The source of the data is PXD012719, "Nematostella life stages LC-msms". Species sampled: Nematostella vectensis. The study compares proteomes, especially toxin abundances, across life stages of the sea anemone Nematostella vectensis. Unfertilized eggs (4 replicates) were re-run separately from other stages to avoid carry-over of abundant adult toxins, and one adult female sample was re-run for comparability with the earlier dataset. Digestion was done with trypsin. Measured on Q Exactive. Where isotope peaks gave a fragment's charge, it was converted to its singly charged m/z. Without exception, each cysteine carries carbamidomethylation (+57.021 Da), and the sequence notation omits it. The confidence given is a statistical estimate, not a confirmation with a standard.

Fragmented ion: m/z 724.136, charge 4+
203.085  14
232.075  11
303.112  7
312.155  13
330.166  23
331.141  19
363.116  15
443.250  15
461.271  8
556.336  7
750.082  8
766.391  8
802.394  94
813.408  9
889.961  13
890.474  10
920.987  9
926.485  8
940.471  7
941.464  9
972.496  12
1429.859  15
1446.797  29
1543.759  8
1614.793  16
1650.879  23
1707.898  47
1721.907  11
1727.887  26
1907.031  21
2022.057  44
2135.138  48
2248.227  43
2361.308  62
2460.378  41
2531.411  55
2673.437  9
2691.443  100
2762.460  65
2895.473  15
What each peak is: -
Proposed peptide: no peptide assigned
Observed mass: 2892.515 Da